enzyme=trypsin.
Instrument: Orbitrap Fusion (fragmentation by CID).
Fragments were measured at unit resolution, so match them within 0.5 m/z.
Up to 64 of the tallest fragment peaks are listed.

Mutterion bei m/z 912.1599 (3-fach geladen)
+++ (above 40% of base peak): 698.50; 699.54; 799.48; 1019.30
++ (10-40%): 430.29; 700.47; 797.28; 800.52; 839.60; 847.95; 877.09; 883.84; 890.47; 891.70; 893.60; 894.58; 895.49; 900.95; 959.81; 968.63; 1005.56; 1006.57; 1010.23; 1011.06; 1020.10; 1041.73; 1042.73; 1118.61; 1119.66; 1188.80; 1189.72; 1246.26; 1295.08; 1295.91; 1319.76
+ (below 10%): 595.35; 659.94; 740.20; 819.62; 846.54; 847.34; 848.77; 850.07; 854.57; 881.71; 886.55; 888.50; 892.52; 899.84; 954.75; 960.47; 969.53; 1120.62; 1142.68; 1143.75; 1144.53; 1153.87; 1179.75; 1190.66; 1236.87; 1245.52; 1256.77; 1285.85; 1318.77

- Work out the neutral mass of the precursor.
  2733.458 Da, where the mass equals 3 times (m/z − 1.00728).

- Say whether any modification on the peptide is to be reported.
  Yes. Modification(s): carbamidomethylation on C14.

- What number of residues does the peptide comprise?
  It contains 25 residues.

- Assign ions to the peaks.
  698.50 y6; 799.48 y7; 1041.73 y9; 1142.68 y10; 1256.77 y11; 1005.56 b10; 1118.61 b11; 1189.72 b12; 595.35 b12^2+; 1318.77 b13; 659.94 b13^2+; 740.20 b14^2+; 847.34 b16^2+; 968.63 b18^2+; 1019.30 b19^2+; 1188.80 b22^2+; 894.58 y8-H2O; 1010.23 b19-H2O^2+; 1179.75 b22-H2O^2+; 1285.85 b24-H2O^2+; 699.54 y6 M+1; 800.52 y7 M+1; 895.49 y8-H2O M+1; 1006.57 b10 M+1; 1042.73 y9 M+1; 1119.66 b11 M+1; 1190.66 b12 M+1

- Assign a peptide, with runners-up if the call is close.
  1. AIVHPSTGEIIAEC[Carbamidomethyl]NTELTPELLVK, near certain, 99%

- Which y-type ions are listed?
  y6, y7, y9, y10 and y11.

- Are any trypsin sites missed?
  No site was missed.

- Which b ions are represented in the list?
  b10, b11, b12, b13, b14, b16, b18, b19 and b22.